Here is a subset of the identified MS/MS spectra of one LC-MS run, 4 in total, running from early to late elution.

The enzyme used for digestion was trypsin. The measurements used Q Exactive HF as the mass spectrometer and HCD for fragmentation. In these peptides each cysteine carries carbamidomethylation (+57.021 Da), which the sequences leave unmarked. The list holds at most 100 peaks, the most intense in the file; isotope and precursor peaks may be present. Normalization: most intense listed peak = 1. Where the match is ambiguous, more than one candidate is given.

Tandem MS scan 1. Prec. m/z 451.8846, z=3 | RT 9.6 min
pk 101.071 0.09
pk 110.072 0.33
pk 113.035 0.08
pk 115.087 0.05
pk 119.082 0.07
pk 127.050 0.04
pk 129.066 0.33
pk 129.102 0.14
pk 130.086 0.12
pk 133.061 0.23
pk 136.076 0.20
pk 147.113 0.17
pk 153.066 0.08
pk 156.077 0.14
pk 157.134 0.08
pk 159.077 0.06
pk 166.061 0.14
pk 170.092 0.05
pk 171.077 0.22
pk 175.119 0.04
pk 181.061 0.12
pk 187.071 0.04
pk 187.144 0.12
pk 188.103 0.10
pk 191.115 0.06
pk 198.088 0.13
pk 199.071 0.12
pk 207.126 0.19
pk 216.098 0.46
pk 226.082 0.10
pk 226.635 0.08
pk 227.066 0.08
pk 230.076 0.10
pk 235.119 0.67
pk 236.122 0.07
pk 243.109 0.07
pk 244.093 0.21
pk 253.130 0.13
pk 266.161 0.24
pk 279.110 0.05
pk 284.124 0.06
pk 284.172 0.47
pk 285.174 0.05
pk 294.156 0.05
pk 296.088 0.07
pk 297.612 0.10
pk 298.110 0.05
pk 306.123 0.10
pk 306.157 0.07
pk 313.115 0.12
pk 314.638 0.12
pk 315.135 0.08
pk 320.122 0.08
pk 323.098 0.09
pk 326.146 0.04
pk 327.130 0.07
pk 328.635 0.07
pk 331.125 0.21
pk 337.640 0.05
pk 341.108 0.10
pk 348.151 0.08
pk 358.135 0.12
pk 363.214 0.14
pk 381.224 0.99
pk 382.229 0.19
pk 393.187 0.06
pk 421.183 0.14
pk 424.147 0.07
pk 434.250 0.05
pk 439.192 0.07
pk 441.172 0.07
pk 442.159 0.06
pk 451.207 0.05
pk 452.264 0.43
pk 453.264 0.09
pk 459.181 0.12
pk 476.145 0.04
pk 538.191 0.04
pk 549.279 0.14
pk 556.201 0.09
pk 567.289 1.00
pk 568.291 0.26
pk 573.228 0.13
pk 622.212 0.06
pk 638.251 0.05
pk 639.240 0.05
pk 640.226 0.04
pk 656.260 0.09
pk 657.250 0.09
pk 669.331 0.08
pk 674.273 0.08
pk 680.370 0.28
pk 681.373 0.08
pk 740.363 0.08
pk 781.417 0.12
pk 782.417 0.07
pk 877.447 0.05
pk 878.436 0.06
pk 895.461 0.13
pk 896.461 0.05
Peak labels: 567.289: y5 | 381.224: y3 | 235.119: PH internal | 284.172: y2 | 216.098: b2 | 110.072: imm(H) | 680.370: y6 | 568.291: y5 isotope | 266.161: y2-H2O | 244.093: DQ internal | 331.125: b3 | 382.229: y3 isotope | 207.126: PH-CO internal | 147.113: y1 | 549.279: y5-H2O | 421.183: DAPH internal | 363.214: y3-H2O | 129.102: y1-H2O | 895.461: y8 | 198.088: b2-H2O | 573.228: b5 | 358.135: NDQ internal | 199.071: b2-NH3 | 781.417: y7 | 313.115: b3-H2O | 130.086: y1-NH3 | 459.181: b4 | 230.076: ND internal | 188.103: a2 | 556.201: b5-NH3 | 656.260: b6-H2O | 101.071: imm(Q) | 657.250: b6-NH3 | 681.373: y6 isotope | 674.273: b6 | 226.635: y4 2+ | 243.109: QN internal | 306.157: APH internal | 236.122: PH internal isotope | 441.172: b4-H2O | 782.417: y7 isotope | 878.436: y8-NH3 | 442.159: b4-NH3 | 159.077: DA-CO internal | 284.124: DAP internal | 191.115: y3 2+ | 877.447: y8-H2O | 285.174: y2 isotope | 896.461: y8 isotope | 434.250: y4-H2O | 187.071: DA internal
Candidate: TNDQNTLDAPHK (0.99)
Matched intensity: 66%

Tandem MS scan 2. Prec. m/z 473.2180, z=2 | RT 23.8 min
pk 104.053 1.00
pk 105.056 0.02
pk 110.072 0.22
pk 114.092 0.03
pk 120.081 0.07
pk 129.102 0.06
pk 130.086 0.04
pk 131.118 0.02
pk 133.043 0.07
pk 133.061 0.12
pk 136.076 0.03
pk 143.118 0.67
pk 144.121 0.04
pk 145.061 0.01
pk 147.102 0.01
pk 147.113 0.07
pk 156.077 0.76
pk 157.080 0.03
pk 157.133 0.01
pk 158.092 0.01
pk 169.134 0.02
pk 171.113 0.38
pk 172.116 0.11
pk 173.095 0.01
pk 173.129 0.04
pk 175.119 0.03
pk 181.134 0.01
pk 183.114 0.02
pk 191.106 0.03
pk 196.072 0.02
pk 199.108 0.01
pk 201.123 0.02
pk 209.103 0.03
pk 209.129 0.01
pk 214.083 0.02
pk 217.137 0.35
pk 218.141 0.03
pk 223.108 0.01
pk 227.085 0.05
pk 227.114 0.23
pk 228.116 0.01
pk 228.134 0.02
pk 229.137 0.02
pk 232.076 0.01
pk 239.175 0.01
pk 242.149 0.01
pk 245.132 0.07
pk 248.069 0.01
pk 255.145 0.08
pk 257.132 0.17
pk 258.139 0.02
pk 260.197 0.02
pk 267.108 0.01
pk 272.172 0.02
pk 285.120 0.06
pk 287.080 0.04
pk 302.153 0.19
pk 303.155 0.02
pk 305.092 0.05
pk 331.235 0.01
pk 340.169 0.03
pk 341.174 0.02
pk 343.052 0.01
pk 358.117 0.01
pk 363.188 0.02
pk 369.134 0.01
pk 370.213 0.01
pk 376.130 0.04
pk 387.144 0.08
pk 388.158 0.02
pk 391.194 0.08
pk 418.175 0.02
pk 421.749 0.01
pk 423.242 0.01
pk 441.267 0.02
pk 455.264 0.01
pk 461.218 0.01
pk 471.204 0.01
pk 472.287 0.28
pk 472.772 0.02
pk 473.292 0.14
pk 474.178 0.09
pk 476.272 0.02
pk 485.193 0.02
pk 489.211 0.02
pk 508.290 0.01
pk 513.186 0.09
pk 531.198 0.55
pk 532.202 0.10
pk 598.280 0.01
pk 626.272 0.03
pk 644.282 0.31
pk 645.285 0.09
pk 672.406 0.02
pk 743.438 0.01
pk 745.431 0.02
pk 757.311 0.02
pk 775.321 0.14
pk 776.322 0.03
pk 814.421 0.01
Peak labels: 104.053: imm(M) | 156.077: y1 | 143.118: a2 | 531.198: y5 | 171.113: b2 | 217.137: LM-CO internal | 644.282: y6 | 227.114: y2 | 110.072: imm(H) | 302.153: b3 | 775.321: y7 | 172.116: b2 isotope | 532.202: y5 isotope | 645.285: y6 isotope | 513.186: y5-H2O | 387.144: y3 | 245.132: LM internal | 133.043: imm(C(cam)) | 305.092: GSC internal | 144.121: a2 isotope | 376.130: GSCA internal | 287.080: GSC-H2O internal | 209.103: y2-H2O | 776.322: y7 isotope | 626.272: y6-H2O | 218.141: LM-CO internal isotope | 157.080: y1 isotope | 105.056: imm(M) isotope | 303.155: b3 isotope | 418.175: LGSC internal | 757.311: y7-H2O | 228.116: y2 isotope | 369.134: y3-H2O | 248.069: SC internal | 232.076: CA internal | 145.061: GS internal
Candidate: GLMLGSCAH (0.99)
Matched intensity: 73%

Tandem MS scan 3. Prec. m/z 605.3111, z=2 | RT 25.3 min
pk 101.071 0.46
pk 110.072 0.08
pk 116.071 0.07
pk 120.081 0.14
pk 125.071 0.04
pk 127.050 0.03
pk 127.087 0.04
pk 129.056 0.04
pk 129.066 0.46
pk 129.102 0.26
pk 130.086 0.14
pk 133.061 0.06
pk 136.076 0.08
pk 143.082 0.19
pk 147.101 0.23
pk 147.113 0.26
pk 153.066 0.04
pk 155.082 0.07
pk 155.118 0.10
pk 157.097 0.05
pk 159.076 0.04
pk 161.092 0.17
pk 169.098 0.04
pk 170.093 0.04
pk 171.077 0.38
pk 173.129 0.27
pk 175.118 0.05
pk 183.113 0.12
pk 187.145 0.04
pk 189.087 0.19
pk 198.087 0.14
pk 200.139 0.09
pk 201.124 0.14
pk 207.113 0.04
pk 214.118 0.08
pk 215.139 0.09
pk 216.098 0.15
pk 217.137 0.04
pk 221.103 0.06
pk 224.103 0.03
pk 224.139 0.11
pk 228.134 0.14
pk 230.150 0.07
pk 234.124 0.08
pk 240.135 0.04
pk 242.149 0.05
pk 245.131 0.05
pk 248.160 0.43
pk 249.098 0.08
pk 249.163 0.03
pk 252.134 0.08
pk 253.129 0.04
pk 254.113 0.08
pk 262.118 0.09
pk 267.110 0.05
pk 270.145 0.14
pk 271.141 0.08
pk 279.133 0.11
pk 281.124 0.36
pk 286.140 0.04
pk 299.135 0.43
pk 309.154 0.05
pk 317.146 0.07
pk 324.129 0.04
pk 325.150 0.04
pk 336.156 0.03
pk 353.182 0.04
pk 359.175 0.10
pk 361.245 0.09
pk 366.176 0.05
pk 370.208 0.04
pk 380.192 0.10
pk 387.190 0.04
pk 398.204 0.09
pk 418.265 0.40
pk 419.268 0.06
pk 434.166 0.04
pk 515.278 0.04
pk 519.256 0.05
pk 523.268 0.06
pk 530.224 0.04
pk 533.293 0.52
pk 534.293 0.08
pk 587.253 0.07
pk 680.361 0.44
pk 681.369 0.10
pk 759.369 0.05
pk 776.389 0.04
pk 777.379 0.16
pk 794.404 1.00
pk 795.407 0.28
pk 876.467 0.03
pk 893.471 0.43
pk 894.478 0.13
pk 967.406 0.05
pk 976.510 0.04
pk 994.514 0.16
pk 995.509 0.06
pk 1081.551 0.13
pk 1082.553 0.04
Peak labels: 794.404: y7 | 533.293: y5 | 129.066: b2 | 101.071: a2 | 680.361: y6 | 893.471: y8 | 248.160: y2 | 299.135: b4-H2O | 418.265: y4 | 171.077: ST-H2O internal | 795.407: y7 isotope | 173.129: TV-CO internal | 129.102: y1-H2O | 147.113: y1 | 189.087: ST internal | 161.092: ST-CO internal | 777.379: y7-NH3 | 994.514: y9 | 216.098: b3 | 130.086: y1-NH3 | 198.087: b3-H2O | 201.124: TV internal | 120.081: imm(F) | 1081.551: y10 | 894.478: y8 isotope | 183.113: TV-H2O internal | 681.369: y6 isotope | 262.118: NF internal | 215.139: IT internal | 361.245: y3 | 398.204: b5-H2O | 534.293: y5 isotope | 214.118: VN internal | 234.124: NF-CO internal | 230.150: y2-H2O | 317.146: b4 | 419.268: y4 isotope | 995.509: y9 isotope | 1082.553: y10 isotope | 286.140: N(+0.98)GI internal | 776.389: y7-H2O | 976.510: y9-H2O | 159.076: AS internal | 387.190: N(+0.98)GIT internal | 187.145: IT-CO internal | 434.166: NFN(+0.98)G internal | 515.278: y5-H2O | 249.163: y2 isotope
Candidate: GASTVNFN(+0.98)GITK (0.99)
Matched intensity: 71%

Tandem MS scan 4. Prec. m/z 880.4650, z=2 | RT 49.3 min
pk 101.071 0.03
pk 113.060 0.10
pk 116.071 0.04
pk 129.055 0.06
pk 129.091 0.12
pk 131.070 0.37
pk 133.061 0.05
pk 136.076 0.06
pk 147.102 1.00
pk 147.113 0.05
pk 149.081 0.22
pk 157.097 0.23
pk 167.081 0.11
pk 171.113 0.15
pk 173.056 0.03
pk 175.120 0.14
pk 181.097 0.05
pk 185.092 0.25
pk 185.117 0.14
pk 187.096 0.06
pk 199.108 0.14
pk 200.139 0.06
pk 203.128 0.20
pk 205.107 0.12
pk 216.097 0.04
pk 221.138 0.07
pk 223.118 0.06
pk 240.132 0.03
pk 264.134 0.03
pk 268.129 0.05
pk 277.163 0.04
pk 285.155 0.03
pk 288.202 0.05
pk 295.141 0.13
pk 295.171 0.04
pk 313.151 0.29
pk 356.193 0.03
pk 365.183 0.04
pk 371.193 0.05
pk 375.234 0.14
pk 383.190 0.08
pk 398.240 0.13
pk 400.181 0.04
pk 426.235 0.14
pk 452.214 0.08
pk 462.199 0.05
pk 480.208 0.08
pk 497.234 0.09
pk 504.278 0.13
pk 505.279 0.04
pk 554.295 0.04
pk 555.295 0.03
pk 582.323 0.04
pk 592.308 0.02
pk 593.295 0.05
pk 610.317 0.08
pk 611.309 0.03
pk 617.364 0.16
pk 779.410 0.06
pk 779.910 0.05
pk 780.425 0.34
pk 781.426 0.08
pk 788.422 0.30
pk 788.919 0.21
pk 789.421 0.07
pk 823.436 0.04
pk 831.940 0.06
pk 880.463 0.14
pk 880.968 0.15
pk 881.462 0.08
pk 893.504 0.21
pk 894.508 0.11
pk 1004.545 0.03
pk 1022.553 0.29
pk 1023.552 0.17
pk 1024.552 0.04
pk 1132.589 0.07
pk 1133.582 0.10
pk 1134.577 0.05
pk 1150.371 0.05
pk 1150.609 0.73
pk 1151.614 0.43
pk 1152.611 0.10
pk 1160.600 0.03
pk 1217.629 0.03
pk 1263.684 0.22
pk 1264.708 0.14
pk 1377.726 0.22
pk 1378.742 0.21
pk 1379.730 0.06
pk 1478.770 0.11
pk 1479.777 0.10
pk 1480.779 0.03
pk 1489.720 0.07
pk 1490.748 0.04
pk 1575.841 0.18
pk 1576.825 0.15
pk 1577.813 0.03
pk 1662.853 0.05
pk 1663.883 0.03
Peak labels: 1150.609: y9 | 1151.614: y9 isotope | 780.425: y6 | 788.422: y13 2+ | 1022.553: y8 | 313.151: PTN internal | 185.092: b2 | 157.097: a2 | 1263.684: y10 | 1377.726: y11 | 893.504: y7 | 788.919: y13 2+ isotope | 1575.841: y13 | 1023.552: y8 isotope | 617.364: y5 | 171.113: PT-CO internal | 880.968: p 2+ isotope | 375.234: y3 | 426.235: PTNI internal | 880.463: p 2+ | 175.120: y1 | 199.108: PT internal | 295.141: PTN-H2O internal | 504.278: y4 | 1478.770: y12 | 167.081: b2-H2O | 894.508: y7 isotope | 1152.611: y9 2nd isotope | 1133.582: y9-NH3 | 1479.777: y12 isotope | 497.234: b5 | 881.462: p 2+ 2nd isotope | 781.426: y6 isotope | 480.208: b5-NH3 | 610.317: b6 | 383.190: b4 | 789.421: y13 2+ 2nd isotope | 1132.589: y9-H2O | 831.940: y14 2+ | 779.410: y13-H2O 2+ | 136.076: imm(Y) | 1662.853: y14 | 181.097: PT-H2O internal | 593.295: b6-NH3 | 779.910: y13-H2O 2+ isotope | 1134.577: y9-NH3 isotope | 371.193: IQE internal | 288.202: y2 | 505.279: y4 isotope | 365.183: b4-H2O | 582.323: a6 | 400.181: SPTN internal | 216.097: TN internal | 554.295: PTNIQ internal | 823.436: y14-NH3 2+ | 1024.552: y8 2nd isotope | 1480.779: y12 2nd isotope | 356.193: NIQ internal | 264.134: b3-H2O | 555.295: PTNIQ internal isotope | 1004.545: y8-H2O | 101.071: imm(Q) | 592.308: b6-H2O
Candidate: PSPTNIQELYLESLR (0.99)
Matched intensity: 66%